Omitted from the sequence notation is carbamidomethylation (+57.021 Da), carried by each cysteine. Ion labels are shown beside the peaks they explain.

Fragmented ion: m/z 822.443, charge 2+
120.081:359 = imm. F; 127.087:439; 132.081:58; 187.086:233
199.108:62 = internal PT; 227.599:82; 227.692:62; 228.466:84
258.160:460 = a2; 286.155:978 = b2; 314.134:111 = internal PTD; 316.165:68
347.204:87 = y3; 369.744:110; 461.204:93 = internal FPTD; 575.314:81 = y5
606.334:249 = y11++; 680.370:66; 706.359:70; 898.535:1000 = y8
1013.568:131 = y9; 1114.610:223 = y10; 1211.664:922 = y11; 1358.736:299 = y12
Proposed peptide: VWFPTDPILLDTAR
Reliability: near certain, 99%
Could also be: none found
PTMs: none | Elemental formula: C78H118N18O21 | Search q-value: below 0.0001 | Protein's organism: Caulobacter vibrioides | Neutral mass: 1642.871 Da

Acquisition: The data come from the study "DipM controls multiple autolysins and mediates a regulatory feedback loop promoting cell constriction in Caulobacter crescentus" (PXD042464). Sample from Caulobacter vibrioides. Conditions of this sample: strain: NA1000 derivative; material: cells; extract: anti-FLAG co-immunoprecipitation after formaldehyde crosslinking. Digested with trypsin. Mass spectrometer: Q Exactive Plus. Fragmentation method: HCD.